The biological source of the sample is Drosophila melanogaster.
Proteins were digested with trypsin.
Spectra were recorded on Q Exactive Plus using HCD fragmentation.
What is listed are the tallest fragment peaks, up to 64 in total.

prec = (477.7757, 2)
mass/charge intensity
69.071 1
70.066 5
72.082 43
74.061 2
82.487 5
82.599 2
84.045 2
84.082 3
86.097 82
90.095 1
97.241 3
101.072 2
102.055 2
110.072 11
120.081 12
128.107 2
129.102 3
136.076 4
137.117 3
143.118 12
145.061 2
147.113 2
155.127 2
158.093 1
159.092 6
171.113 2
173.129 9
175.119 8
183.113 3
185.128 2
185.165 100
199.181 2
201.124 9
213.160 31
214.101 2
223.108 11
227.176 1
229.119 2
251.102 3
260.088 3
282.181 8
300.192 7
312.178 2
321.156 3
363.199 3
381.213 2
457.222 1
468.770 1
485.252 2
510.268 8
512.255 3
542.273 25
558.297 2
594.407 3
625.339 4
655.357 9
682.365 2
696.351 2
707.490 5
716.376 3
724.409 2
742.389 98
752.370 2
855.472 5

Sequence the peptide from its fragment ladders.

With m/z 477.7757 and charge 2+, the precursor has a neutral mass of 953.537 Da.

y series, C-terminal end first, starting from the mass of water plus a proton (19.018):
y1 175.119: +156.101 = R
y3 485.252: +310.133 = tentatively F + Y, order unknown
y4 542.273: +57.021 = G
y5 655.357: +113.084 = L/I
y6 742.389: +87.032 = S
y7 855.472: +113.083 = L/I
Delta (MH+ - last y): 99.07 = V

b series, read from the N-terminus, beginning at a proton (1.007):
b2 213.160: +212.153 = tentatively L/I + V, order unknown
b3 300.192: +87.032 = S

What the steps support is VLSLG<gap 310.133>R; they leave the rest open. Leu and Ile weigh the same, so both are written L.

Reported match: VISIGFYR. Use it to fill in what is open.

FY accounts for the 310.133 gap (calc. 310.132).
Peptide mass: 953.533 Da (calculated).

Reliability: very high
Peak assignments:
ion	m/z
a2	185.17
y6	742.39
imm L/I	86.10
imm V	72.08
b2	213.16
y4	542.27
internal IG-CO	143.12
imm F	120.08
y5	655.36
internal IS	201.12
internal IS-CO	173.13
y1	175.12
b3-H2O	282.18
b3	300.19
y7	855.47
imm Y	136.08
internal IS-H2O	183.11
y2-NH3	321.16
y3	485.25
internal IG	171.11
y1-NH3	158.09
precursor-H2O++	468.77